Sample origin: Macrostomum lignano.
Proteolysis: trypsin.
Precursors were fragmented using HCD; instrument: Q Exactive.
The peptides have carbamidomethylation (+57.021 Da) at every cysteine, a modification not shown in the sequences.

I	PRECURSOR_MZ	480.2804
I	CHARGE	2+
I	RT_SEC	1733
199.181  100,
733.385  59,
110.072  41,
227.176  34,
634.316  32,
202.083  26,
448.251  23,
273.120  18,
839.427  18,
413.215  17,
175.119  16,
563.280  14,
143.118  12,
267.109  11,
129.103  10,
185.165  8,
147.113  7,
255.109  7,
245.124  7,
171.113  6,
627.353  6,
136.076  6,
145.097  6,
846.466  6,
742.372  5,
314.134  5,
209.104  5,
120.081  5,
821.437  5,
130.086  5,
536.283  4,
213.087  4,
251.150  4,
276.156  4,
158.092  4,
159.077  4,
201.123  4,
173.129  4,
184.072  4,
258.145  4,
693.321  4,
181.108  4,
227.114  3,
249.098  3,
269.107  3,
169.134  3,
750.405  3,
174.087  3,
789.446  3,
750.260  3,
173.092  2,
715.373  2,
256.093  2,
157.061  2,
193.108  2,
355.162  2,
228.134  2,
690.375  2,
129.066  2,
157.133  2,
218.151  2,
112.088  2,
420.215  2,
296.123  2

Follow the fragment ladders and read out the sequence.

Taking the precursor at m/z 480.2804 with its charge of 2+, we get a neutral mass of 958.546 Da.

Stepping through the y ions from the C-terminus, beginning from water plus a proton (19.018):
y1 175.119: +156.101 = R
y? 448.251: +273.132 = possibly C(+57.02) + L/I
y? 563.280: +115.029 = D
y? 634.316: +71.036 = A
y? 733.385: +99.069 = V
y? 846.466: +113.081 = L/I
Subtracting the last y ion from MH+: 113.09 = L/I

Partial sequence: LLVAD(273.132 Da)R. L is written for L/I.

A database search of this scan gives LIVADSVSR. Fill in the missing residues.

273.132 Da is SVS, whose residues add up to 273.132.
The peptide's calculated mass is 958.545 Da.

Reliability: firm
Labelled peaks: a2 at 199.181, y7 at 733.385, b2 at 227.176, y6 at 634.316, y4 at 448.251, y1 at 175.119, y5 at 563.280, int VA-CO at 143.118, y2-NH3 at 245.124, int VA at 171.113, y8 at 846.466, y1-NH3 at 158.092, y7-H2O at 715.373, imm. R-NH3 at 112.088